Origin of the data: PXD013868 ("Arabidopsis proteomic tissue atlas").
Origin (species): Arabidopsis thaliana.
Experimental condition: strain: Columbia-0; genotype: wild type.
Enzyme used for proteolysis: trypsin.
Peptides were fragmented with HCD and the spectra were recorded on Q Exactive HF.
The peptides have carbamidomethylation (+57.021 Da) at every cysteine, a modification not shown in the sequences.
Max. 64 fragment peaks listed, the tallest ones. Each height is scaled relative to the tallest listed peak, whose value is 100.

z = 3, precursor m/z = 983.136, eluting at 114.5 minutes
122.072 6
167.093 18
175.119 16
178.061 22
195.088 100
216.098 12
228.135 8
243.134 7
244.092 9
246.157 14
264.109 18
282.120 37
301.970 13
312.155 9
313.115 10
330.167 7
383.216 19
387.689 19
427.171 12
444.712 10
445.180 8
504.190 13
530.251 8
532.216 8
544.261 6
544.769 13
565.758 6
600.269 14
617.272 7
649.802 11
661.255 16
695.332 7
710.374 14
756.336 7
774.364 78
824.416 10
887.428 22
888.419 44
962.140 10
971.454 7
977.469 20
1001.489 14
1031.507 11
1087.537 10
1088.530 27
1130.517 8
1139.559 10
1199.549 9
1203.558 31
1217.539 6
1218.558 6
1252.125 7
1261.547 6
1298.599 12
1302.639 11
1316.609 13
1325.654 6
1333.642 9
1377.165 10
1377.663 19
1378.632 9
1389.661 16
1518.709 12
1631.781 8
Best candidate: GHSYSEIINESVIESVDSLNPFM(+15.99)HAR [99%]
Calculated mass: 2946.3818 Da
Explained intensity: 85%
Bond coverage: 20 of 25
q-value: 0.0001
From protein: Ketol-acid reductoisomerase, chloroplastic (At3g58610, Q05758)
Protein positions: 477-502
Taxon: Arabidopsis thaliana
Residues whose order the peaks leave open: G1-H2, N9-E10, S18-L19, P21-F22
Labelled peaks: 175.119 (y1), 246.157 (y2), 383.216 (y3), 530.251 (y4), 774.364 (y6), 387.689 (y6²⁺), 888.419 (y7), 444.712 (y7²⁺), 1088.530 (y9), 544.769 (y9²⁺), 1203.558 (y10), 1302.639 (y11), 1389.661 (y12), 695.332 (y12²⁺), 1518.709 (y13), 1631.781 (y14), 1252.125 (y22²⁺), 1333.642 (y23²⁺), 1377.165 (y24²⁺), 195.088 (b2), 282.120 (b3), 445.180 (b4), 532.216 (b5), 661.255 (b6), 887.428 (b8), 1130.517 (b10), 565.758 (b10²⁺), 1217.539 (b11), 1316.609 (b12), 710.374 (y6-CH4SO), 824.416 (y7-CH4SO), 1139.559 (y10-CH4SO), 1325.654 (y12-CH4SO), 264.109 (b3-H2O), 427.171 (b4-H2O), 756.336 (b7-H2O), 1199.549 (b11-H2O), 600.269 (b11-H2O²⁺), 1298.599 (b12-H2O), 649.802 (b12-H2O²⁺), 1378.632 (b25-NH3²⁺), 167.093 (a2), 977.469 (precursor-NH3³⁺), 216.098 (int. NE-CO), 228.135 (int. IN), 243.134 (int. EI), 244.092 (int. NE), 312.155 (int. SEI-H2O), 330.167 (int. SEI), 1377.663 (y24²⁺ iso1)